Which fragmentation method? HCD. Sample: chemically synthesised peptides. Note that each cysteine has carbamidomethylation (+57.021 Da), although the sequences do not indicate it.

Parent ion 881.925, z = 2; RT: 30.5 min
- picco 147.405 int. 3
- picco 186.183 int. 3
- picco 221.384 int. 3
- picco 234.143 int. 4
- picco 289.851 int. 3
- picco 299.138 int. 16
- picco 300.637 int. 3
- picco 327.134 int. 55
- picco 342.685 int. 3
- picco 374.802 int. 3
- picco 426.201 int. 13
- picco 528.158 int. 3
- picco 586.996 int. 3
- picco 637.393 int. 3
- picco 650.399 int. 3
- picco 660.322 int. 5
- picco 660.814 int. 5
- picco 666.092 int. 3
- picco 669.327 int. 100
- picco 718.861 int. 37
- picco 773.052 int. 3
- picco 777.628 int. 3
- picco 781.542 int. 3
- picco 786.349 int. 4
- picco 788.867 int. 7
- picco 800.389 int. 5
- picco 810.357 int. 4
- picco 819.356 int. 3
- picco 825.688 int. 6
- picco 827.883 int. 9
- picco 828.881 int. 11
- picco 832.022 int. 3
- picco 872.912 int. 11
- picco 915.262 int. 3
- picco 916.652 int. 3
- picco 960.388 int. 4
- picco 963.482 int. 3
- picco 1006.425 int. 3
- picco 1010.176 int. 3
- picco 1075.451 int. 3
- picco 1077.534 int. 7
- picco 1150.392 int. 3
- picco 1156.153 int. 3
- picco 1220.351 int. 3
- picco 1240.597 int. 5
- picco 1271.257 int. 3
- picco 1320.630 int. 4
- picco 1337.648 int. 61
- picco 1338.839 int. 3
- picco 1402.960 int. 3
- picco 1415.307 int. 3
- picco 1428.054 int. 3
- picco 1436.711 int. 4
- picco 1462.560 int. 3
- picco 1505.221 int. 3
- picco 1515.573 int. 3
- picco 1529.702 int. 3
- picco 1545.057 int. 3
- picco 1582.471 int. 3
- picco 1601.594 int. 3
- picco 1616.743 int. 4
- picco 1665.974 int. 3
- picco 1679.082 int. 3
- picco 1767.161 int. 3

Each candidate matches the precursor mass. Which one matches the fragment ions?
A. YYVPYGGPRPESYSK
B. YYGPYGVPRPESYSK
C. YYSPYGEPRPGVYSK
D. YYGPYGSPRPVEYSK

A, that is, YYVPYGGPRPESYSK. Count the b and y ions that match: 13 for A, 8 for B, 7 for C and 7 for D.

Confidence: 99%
Assigned peaks:
234.143 y2
963.482 y8
1077.534 y10
1240.597 y11
1337.648 y12
669.327 y12²⁺
1436.711 y13
718.861 y13²⁺
800.389 y14²⁺
327.134 b2
426.201 b3
1529.702 b13
1616.743 b14
1320.630 y12-NH3
660.322 y12-H2O²⁺
660.814 y12-NH3²⁺
299.138 a2
872.912 prec-H2O²⁺